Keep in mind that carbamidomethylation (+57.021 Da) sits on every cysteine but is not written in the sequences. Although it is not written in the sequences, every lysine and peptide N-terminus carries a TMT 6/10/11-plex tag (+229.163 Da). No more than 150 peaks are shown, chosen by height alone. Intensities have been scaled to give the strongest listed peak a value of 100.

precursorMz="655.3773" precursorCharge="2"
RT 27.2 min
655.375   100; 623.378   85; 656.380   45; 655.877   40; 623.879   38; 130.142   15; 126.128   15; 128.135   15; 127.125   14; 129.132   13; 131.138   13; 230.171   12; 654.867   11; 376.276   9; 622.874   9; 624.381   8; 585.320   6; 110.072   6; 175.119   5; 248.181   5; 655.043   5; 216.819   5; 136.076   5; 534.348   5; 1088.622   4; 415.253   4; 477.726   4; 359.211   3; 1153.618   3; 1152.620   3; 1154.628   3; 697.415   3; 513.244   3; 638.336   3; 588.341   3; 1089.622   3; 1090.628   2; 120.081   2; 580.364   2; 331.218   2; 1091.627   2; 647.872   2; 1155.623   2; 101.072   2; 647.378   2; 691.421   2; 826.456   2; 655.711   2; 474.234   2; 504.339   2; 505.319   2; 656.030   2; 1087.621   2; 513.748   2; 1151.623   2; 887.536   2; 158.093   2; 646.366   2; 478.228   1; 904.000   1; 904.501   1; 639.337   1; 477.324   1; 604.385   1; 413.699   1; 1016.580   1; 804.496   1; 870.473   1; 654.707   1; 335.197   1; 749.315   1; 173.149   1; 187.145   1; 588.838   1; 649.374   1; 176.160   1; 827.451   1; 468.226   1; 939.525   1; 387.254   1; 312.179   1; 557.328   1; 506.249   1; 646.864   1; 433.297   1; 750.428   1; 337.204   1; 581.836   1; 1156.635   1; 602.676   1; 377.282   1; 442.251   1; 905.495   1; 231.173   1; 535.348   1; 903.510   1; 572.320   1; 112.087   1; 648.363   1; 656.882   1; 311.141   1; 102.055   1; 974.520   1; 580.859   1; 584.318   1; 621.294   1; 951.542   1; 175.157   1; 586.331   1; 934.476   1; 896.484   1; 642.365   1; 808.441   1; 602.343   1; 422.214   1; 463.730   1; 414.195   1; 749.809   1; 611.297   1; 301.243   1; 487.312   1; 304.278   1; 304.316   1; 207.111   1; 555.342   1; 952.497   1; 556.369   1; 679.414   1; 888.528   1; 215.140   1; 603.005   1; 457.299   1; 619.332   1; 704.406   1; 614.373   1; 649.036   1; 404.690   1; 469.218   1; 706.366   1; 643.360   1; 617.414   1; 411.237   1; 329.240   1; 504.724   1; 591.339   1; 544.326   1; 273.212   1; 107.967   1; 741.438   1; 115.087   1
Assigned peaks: 376.276 [y1 +K], 505.319 [y2 +E], 604.385 [y3 +V], 691.421 [y4 +S], 951.542 [y6 +M(ox)L], 359.211 [b1 +E], 506.249 [b2 +M(ox)], 619.332 [b3 +L], 706.366 [b4 +S], 934.476 [b6 +VE], 487.312 [y2-18], 887.536 [y6-64], 442.251 [b2-64], 642.365 [b4-64], 741.438 [b5-64], 870.473 [b6-64], 331.218 [a1], 591.339 [a3], 623.378 [precursor-64^2], 646.366 [precursor-18^2], 655.375 [precursor^2], 102.055 [E immonium], 230.171 [intact tag], 126.128 [reporter ion], 127.125 [reporter ion], 128.135 [reporter ion], 129.132 [reporter ion], 130.142 [reporter ion], 131.138 [reporter ion], 231.173 [intact tag M+1], 377.282 [y1 M+1], 623.879 [precursor-64^2 M+1], 624.381 [precursor-64^2 M+2], 646.864 [precursor-18^2 M+1], 655.877 [precursor^2 M+1], 656.380 [precursor^2 M+2], 656.882 [precursor^2 M+3]
Sequence: EM(ox)LSVEK
Conf.: 90%
Competing matches: none
Mods: oxidation on M2 | Matched intensity: 70% | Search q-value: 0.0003 | Observed mass: 1308.740 Da | Order not fixed by the main ion series: none

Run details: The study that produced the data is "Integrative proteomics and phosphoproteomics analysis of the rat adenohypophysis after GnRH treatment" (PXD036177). The specimen is from Rattus norvegicus. Sample conditions: material: adenohypophysis; multiplexed conditions: negative control and GnRH (gonadorelin) treated. Protein cleavage by trypsin. Spectra from Q Exactive HF, fragmentation method HCD.